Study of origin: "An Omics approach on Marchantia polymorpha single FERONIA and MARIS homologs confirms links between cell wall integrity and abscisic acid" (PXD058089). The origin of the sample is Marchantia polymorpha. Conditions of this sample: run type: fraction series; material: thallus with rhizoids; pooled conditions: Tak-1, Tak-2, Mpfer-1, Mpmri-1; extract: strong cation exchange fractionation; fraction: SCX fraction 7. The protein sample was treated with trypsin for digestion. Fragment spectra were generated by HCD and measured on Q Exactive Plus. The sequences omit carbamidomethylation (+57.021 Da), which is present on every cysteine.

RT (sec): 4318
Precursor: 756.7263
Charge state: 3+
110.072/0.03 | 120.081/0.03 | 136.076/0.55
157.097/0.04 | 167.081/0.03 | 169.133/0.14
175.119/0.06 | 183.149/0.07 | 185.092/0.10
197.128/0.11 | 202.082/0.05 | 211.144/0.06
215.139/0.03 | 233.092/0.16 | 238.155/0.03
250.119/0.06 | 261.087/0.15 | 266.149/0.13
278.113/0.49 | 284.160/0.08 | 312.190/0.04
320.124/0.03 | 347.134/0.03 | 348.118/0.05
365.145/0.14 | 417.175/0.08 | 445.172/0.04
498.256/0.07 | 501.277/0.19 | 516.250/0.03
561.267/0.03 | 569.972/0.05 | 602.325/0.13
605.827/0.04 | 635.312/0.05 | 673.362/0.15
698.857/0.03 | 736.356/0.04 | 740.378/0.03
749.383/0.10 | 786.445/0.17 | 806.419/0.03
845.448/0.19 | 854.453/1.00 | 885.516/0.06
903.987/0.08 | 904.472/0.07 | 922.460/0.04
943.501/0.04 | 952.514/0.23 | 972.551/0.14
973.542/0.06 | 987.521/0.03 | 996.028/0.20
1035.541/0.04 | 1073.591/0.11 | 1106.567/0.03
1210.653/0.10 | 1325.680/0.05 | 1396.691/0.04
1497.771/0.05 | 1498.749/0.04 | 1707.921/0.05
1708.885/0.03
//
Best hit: YNSPVPITADHTSVLATPQTR [near certain]
Modifications: none
Calculated monoisotopic mass: 2267.1546 Da
Mass error: +1.1 ppm
Explained intensity: 87%
Cleavages seen: 16 of 20
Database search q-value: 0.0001
Taxon: Marchantia polymorpha
Order taken from the database: Y1-N2, P6-I7, P18-T20
Peaks accounted for: Imm-H 110.072, Imm-Y 136.076, int(SP-CO) 157.097, int(SP-H2O) 167.081, int(PV-CO) 169.133, y1+ 175.119, int(PI-CO) 183.149, int(SP) 185.092, int(PV) 197.128, int(NS) 202.082, int(PI) 211.144, int(IT) 215.139, a2+ 250.119, b2-NH3+ 261.087, int(SPV-H2O) 266.149, b2+ 278.113, int(SPV) 284.160, int(PIT) 312.190, b3-H2O+ 347.134, b3-NH3+ 348.118, b3+ 365.145, b4-NH3+ 445.172, int(PITAD) 498.256, y4+ 501.277, b5+ 561.267, y5+ 602.325, y11++ 605.827, int(PITADH) 635.312, y6+ 673.362, y13++ 698.857, y14-H2O++ 740.378, y14++ 749.383, y7+ 786.445, y16-H2O++ 845.448, y16++ 854.453, y8+ 885.516, y17++ 903.987, y18++ 952.514, y9+ 972.551, y19-NH3++ 987.521, y19++ 996.028, y10+ 1073.591, y11+ 1210.653, y12+ 1325.680, y14+ 1497.771